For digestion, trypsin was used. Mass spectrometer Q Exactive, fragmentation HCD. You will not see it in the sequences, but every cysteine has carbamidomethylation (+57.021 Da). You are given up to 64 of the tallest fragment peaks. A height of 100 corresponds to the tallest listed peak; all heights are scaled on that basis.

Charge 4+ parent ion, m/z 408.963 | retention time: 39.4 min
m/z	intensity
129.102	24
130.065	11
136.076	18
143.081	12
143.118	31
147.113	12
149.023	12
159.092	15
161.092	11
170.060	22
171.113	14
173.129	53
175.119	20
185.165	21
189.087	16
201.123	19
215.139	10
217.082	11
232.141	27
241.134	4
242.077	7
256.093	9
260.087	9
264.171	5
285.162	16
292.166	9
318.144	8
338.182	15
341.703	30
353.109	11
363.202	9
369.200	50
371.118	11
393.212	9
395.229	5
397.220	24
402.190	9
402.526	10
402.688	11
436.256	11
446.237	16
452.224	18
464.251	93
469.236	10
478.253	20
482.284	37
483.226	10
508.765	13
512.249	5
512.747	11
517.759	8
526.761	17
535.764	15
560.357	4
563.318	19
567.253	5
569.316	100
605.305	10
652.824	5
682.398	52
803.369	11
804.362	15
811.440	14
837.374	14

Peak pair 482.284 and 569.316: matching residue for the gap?
The step is 87.032; serine (S) has residue mass 87.032 and matches it.

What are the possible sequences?
KYTAVDGSELSLHGR
ID confidence: high, 99%

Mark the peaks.
ion	m/z
y5	569.32
b4	464.25
LS-CO internal	173.13
y6	682.40
y3	369.20
y4	482.28
AV-CO internal	143.12
y6 2+	341.70
y2	232.14
y7-H2O 2+	397.22
y9 2+	478.25
y1	175.12
LS internal	201.12
b5	563.32
immonium Y	136.08
y10-H2O 2+	526.76
y5 2+	285.16
SE-CO internal	189.09
b4-H2O	446.24
y10 2+	535.76
SLH internal	338.18
y7	811.44
AV internal	171.11
SE internal	217.08
a4	436.26
b2	292.17
DGS internal	260.09
b3	393.21
DGS-H2O internal	242.08
a2	264.17

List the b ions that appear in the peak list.
b2, b3, b4 and b5.

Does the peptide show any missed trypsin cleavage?
The peptide has 1, after K1.